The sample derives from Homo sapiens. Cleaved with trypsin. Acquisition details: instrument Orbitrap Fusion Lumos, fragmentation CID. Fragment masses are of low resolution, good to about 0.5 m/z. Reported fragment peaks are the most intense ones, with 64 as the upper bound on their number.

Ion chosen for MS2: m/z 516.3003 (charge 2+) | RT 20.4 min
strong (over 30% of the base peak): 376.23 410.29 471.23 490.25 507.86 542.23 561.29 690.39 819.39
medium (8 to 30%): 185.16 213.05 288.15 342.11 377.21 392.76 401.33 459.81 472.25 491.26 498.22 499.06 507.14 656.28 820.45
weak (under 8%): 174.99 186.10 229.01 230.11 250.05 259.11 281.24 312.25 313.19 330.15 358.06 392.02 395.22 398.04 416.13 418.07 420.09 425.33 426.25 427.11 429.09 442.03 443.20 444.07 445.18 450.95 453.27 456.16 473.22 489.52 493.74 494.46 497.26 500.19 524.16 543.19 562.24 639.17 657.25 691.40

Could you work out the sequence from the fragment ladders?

A neutral mass of 1030.586 Da follows from the precursor at m/z 516.3003 with charge 2+.

y ladder, starting at 19.018 for water plus a proton, read from the C-terminus:
y1 376.23: +357.21 = K(+229.16)
y2 490.25: +114.02 = N
y3 561.29: +71.04 = A
y4 690.39: +129.10 = E
y5 819.39: +129.00 = E
The gap from the last y ion to the whole peptide (MH+) is 212.20, which corresponds to a gap (could be D + P, or L/I + V, in either order)

For the b series, read from the N-terminus and start from a proton (1.007):
b2 213.05: +212.04 = a gap (could be D + P, or L/I + V, in either order)
b3 342.11: +129.06 = E
b4 471.23: +129.12 = E
b5 542.23: +71.00 = A
b6 656.28: +114.05 = N
Subtract the last b ion from the whole peptide (MH+, less water): 357.30 = K(+229.16)

These singly charged ions give only part of the sequence: [212.04]EEANK[+229.1629].

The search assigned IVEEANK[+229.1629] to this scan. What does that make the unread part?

212.04: IV, 212.152 by calculation
The peptide's calculated mass is 1030.586 Da.

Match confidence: 99%
Peak annotations:
185.16	a2
213.05	b2
342.11	b3
376.23	y1
377.21	y1 M+1
401.33	y5-H2O++
410.29	y5++
453.27	b4-H2O
459.81	y6++
471.23	b4
490.25	y2
491.26	y2 M+1
507.14	precursor-H2O++
524.16	b5-H2O
542.23	b5
543.19	b5 M+1
561.29	y3
562.24	y3 M+1
639.17	b6-NH3
656.28	b6
657.25	b6 M+1
690.39	y4
691.40	y4 M+1
819.39	y5
820.45	y5 M+1